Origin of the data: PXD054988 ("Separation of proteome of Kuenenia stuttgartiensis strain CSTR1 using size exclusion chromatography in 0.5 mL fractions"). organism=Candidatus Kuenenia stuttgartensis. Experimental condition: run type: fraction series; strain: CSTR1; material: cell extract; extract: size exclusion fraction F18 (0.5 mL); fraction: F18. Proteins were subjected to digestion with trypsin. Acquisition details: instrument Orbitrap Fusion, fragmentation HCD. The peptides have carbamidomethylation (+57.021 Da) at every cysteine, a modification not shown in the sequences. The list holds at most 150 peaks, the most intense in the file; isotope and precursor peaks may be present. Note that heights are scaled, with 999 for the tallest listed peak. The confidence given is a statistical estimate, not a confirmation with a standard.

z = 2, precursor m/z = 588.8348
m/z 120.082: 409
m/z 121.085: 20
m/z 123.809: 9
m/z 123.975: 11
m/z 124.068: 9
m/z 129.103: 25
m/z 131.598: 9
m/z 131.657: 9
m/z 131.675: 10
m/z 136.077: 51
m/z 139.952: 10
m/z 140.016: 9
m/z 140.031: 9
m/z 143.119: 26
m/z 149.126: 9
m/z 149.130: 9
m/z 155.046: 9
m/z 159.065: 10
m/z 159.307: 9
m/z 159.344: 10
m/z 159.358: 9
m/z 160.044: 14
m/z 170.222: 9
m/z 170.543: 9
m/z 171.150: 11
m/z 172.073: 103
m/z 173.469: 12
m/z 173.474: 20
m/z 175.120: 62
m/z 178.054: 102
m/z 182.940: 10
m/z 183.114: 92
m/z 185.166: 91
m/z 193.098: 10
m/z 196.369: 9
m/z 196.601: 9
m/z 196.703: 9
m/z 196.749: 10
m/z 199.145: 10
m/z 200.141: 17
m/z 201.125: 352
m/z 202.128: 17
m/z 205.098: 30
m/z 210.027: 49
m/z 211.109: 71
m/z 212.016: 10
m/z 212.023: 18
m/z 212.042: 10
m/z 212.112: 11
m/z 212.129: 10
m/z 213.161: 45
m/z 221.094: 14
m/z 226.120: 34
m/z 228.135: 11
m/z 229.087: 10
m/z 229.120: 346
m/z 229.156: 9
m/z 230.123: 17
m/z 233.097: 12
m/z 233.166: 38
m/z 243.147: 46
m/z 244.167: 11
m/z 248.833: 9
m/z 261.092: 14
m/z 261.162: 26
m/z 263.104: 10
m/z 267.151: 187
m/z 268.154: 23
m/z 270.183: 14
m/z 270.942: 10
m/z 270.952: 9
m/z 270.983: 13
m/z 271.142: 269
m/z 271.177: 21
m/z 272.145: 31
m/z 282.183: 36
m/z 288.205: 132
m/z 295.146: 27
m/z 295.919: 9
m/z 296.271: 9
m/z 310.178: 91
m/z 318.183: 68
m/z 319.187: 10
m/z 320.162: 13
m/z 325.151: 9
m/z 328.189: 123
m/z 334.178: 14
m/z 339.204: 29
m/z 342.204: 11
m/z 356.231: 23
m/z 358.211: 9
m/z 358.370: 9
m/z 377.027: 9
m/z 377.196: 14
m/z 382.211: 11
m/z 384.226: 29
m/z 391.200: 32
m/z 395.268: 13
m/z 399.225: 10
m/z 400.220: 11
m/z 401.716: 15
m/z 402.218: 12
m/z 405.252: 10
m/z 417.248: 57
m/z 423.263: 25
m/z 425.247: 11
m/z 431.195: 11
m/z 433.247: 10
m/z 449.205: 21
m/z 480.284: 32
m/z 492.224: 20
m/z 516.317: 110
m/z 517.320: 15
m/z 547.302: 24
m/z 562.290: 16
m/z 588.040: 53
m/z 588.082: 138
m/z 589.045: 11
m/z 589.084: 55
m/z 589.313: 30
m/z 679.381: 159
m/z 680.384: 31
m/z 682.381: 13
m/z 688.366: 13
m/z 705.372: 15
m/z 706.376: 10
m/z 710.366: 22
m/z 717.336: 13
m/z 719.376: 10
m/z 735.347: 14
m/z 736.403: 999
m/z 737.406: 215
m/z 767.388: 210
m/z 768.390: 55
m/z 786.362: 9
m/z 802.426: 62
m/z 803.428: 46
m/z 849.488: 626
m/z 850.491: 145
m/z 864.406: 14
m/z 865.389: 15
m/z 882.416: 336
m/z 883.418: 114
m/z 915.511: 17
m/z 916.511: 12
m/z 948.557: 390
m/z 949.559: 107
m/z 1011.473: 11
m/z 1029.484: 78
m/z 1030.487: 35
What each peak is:
175.120  y(1) +R
288.205  y(2) +I
417.248  y(3) +E
516.317  y(4) +V
679.381  y(5) +Y
736.403  y(6) +G
849.488  y(7) +L
425.247  y(7)^2+
948.557  y(8) +V
229.120  b(2) +EV
328.189  b(3) +V
271.177  y(2)-NH3
400.220  y(3)-NH3
719.376  y(6)-NH3
211.109  b(2)-H2O
310.178  b(3)-H2O
423.263  b(4)-H2O
480.284  b(5)-H2O
201.125  a(2)
171.150  VV-CO internal
185.166  VL-CO internal
193.098  GY-CO internal
199.145  VV internal
213.161  VL internal
221.094  GY internal
270.183  VLG internal
320.162  GYV internal
334.178  LGY internal
342.204  VEI internal
433.247  VLGY internal
449.205  GYVE internal
136.077  immonium Y
202.128  a(2) 13C
230.123  b(2) 13C
517.320  y(4) 13C
680.384  y(5) 13C
737.406  y(6) 13C
850.491  y(7) 13C
949.559  y(8) 13C
Ranking: {"EVVLGYVEIR": "almost certain"}
Mods: none
Monoisotopic mass: 1175.6550 Da
Precursor error: +0.0 ppm
Intensity explained: 54%
Bond coverage: 8 of 9
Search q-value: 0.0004
Protein: Translation initiation factor IF-2 (infB, Q1Q1G5)
Observed mass: 1175.655 Da